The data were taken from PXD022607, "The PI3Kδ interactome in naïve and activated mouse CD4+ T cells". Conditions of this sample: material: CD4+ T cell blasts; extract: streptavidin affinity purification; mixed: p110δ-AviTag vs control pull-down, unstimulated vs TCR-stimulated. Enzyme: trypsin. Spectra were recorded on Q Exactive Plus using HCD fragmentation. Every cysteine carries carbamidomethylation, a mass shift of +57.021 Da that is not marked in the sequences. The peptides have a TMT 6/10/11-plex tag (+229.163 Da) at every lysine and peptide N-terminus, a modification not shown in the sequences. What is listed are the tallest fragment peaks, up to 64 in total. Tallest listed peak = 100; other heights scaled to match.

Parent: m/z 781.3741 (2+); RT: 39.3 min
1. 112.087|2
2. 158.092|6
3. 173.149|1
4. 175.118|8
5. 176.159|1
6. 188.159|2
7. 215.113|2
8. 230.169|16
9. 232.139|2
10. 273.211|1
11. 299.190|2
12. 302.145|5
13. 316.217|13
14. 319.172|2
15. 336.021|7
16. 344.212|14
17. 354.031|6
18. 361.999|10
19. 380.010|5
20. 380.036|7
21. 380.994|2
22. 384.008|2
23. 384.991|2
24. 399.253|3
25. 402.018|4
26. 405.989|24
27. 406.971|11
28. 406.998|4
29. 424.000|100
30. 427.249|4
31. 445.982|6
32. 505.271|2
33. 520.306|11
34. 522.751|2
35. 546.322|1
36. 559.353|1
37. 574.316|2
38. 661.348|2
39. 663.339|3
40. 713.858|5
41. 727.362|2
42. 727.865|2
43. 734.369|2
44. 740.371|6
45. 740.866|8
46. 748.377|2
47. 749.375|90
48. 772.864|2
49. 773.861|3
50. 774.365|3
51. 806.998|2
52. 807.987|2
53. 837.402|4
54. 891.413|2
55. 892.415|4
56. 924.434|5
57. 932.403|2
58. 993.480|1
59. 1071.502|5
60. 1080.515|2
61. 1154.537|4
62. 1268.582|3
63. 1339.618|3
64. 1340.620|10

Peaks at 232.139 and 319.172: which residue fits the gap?
The spacing of 87.033 matches serine (S), whose residue mass is 87.032.

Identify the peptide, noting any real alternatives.
* NM[Oxidation]FSSSGTSVSGR	99%

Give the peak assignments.
112.09 imm R-NH3, 158.09 y1-NH3, 175.12 y1, 215.11 y2-NH3, 230.17 intact tag, 232.14 y2, 302.15 y3-NH3, 316.22 a1, 319.17 y3, 344.21 b1, 427.25 b2-CH4SO, 505.27 y5, 574.32 b3-CH4SO, 661.35 b4-CH4SO, 663.34 y7, 748.38 b5-CH4SO, 749.38 parent-CH4SO++, 772.86 parent-NH3++, 837.40 y9, 924.43 y10, 993.48 b8-CH4SO, 1071.50 y11, 1080.52 b9-CH4SO, 1154.54 y12-CH4SO

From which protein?
Nuclear pore complex protein Nup153 (Nup153, E9Q3G8), residues 1440 to 1452.

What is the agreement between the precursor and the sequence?
Theory gives m/z 781.3775; the error is then -4.4 ppm.